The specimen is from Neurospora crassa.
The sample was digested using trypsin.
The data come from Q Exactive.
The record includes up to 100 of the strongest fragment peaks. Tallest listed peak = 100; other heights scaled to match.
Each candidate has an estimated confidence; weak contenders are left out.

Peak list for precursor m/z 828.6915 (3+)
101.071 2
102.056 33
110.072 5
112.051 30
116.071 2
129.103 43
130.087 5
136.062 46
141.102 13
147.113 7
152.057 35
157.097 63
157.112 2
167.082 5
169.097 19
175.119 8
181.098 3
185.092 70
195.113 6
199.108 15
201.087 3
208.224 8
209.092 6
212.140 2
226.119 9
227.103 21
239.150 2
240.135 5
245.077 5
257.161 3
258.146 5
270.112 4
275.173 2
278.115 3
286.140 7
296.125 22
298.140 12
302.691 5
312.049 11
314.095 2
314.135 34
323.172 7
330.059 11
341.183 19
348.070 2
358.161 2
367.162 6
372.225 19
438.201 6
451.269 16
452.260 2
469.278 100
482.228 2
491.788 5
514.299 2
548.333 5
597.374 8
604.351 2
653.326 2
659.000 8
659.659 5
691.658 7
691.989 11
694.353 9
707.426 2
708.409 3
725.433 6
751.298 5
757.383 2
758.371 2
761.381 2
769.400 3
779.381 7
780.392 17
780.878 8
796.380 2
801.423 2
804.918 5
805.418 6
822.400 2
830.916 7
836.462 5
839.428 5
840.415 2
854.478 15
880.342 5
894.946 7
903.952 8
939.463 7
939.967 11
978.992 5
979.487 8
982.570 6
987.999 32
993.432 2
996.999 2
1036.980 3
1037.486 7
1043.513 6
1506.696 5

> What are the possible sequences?
SPEPAES(ph)AS(ph)EDELKEQKPPQK (prob. 99%)

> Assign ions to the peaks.
y1 (147.113); y2 (275.173); y3 (372.225); y4 (469.278); y5 (597.374); y6 (725.433); y7 (854.478); y8 (982.570); y8(2+) (491.788); y9(2+) (548.333); b2 (185.092); b3 (314.135); b5 (482.228); y1-H2O (129.103); y1-NH3 (130.087); y2-H2O (257.161); y2-NH3 (258.146); y4-H2O (451.269); y6-NH3 (708.409); y7-H2O (836.462); y13-H3PO4(2+) (769.400); y14-H3PO4(2+) (804.918); y18-H3PO4(2+) (1036.980); b2-H2O (167.082); b3-H2O (296.125); a2 (157.097); a3 (286.140); internal-EPA (298.140); internal-PPQ (323.172); internal-DEL (358.161); internal-KEQK (514.299); Q immonium (101.071); E immonium (102.056); y14-H3PO4(2+) isotope (805.418)

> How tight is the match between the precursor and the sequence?
Taking 828.6908 as the calculated m/z, the error equals +0.8 ppm.